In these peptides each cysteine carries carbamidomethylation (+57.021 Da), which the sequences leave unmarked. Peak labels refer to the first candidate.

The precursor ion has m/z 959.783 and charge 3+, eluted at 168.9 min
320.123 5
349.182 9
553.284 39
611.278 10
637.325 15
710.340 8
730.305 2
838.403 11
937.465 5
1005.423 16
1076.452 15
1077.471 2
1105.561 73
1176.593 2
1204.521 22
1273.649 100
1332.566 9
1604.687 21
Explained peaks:
ion	m/z
b3+	320.123
y3+	349.182
y10++	553.284
y5+	611.278
y12++	637.325
y6+	710.340
b7+	730.305
y7+	838.403
y8+	937.465
b9+	1005.423
b10+	1076.452
y10+	1105.561
y11+	1176.593
b11+	1204.521
y12+	1273.649
b12+	1332.566
b15+	1604.687
Peptide: DGFMAAHFQAQQSGQPAPAVQVFDSSR
Confidence in the match: very strong
Not ruled out: -
Mods: none
Formula: C125H185N37O40S
Theoretical neutral mass: 2876.3300 Da
Bond coverage: 14 of 26
Protein's organism: Pseudomonas putida
Order not fixed by the main ion series: D1-F3, M4-H7, F8-Q9, S13-Q15, P18-A19, F23-D24, S25-R27

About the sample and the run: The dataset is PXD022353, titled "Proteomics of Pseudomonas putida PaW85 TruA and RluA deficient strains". The origin of the sample is Pseudomonas putida KT2440. The peptides result from digestion with trypsin. MS instrument: LTQ Orbitrap XL.